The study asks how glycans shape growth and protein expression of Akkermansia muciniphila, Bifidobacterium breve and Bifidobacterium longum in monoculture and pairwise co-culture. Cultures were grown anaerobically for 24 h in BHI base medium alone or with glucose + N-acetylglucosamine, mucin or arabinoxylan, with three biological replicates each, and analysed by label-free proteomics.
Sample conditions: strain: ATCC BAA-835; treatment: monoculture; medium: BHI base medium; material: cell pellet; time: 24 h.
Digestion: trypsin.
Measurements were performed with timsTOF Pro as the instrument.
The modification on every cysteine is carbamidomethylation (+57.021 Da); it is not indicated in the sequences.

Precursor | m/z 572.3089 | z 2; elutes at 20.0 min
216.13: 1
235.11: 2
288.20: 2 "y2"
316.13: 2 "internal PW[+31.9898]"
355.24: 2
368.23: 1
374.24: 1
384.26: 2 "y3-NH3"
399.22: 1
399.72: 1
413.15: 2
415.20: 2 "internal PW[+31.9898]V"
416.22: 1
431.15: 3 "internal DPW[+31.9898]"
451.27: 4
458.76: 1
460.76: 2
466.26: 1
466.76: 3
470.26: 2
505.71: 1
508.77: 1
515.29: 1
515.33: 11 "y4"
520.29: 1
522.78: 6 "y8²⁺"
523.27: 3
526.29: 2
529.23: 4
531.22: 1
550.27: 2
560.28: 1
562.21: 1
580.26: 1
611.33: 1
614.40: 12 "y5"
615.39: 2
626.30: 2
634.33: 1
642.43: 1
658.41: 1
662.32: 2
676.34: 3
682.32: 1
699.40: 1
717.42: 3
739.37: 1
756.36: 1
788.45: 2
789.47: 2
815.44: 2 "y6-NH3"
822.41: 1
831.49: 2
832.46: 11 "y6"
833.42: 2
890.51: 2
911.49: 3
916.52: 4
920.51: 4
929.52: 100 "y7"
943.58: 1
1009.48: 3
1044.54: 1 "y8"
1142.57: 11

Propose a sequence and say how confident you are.
1. VDPW[+31.9898]VNLLR 0.90